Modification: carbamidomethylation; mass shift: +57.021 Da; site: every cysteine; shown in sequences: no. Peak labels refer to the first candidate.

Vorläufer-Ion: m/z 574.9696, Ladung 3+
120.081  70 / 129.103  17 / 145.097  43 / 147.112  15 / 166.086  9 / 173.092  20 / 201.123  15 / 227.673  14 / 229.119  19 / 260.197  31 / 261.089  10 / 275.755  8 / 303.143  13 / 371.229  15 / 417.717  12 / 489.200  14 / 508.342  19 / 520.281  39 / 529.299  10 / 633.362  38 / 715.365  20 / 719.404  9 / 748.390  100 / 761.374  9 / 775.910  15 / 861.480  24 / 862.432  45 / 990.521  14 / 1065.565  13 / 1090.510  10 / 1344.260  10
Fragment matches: 147.112: y1 +K, 260.197: y2 +I, 520.281: y4 +ME, 633.362: y5 +I, 748.390: y6 +D, 861.480: y7 +L, 1065.565: y9 +GF, 775.910: y13 2+, 173.092: b2 +TA, 529.299: b5 +DKI, 715.365: b7 +EG, 862.432: b8 +F, 129.103: y1-H2O, 371.229: y3-H2O, 145.097: a2, 201.123: int(LD-CO), 229.119: int(LD), 261.089: int(ME), 489.200: int(DIME), 120.081: imm. F
Putative peptide: TADKIEGFLDIMEIK
Confidence: very high, 99%
PTMs: none
Chemical formula: C77H127N17O25S
Intensity explained: 82%
Species: Homo sapiens
Measured neutral mass: 1721.887 Da
Order taken from the database: T1-A2, D3-I5, M12-E13

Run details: The analysed material came from Homo sapiens. Conditions of this sample: material: colon biopsy tissue; clinical group: severe ulcerative colitis; treatment: none (no infliximab history). The proteins underwent trypsin digestion. Instrument used: Orbitrap Exploris 480. Fragmentation used: HCD.